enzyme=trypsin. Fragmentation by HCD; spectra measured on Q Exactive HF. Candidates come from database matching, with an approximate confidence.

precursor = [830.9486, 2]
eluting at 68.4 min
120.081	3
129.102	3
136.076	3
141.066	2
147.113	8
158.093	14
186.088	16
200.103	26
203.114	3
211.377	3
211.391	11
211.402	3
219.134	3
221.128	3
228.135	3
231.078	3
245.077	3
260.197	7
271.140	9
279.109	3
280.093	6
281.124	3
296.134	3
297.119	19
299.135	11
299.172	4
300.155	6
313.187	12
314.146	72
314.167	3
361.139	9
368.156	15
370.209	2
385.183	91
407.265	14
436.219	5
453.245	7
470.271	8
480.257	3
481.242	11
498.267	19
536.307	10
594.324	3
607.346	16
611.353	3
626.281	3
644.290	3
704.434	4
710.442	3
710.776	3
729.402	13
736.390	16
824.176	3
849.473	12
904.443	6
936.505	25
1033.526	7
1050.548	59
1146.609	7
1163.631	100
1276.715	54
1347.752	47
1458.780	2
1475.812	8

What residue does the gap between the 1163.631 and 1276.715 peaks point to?
The spacing comes out at 113.084. That corresponds to leucine or isoleucine (L/I), residue mass 113.084.

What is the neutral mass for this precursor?
That works out to 1659.883 Da: (m/z − 1.00728) × 2.

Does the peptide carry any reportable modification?
The answer is no.

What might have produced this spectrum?
  NAQAIINSIEAEFLK | 99%

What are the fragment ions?
immonium F = 120.081, y_1-18 = 129.102, y_1 = 147.113, a_2 = 158.093, b_2 = 186.088, internal AQ = 200.103, internal IN = 228.135, y_2 = 260.197, internal AQA = 271.140, b_3-18 = 296.134, b_3-17 = 297.119, internal QAI = 313.187, b_3 = 314.146, b_4-17 = 368.156, b_4 = 385.183, y_3 = 407.265, a_5 = 470.271, b_5-18 = 480.257, b_5-17 = 481.242, b_5 = 498.267, y_4 = 536.307, b_6-17 = 594.324, y_5 = 607.346, b_6 = 611.353, y_13-18^2+ = 729.402, y_6 = 736.390, y_7 = 849.473, y_8 = 936.505, y_9-17 = 1033.526, y_9 = 1050.548, y_10-17 = 1146.609, y_10 = 1163.631, y_11 = 1276.715, y_12 = 1347.752, y_13-17 = 1458.780, y_13 = 1475.812

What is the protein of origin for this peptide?
Large ribosomal subunit protein bL19 (rplS, P36239), residues 4 to 18.

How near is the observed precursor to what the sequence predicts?
Expected m/z 830.9489; deviation -0.3 ppm.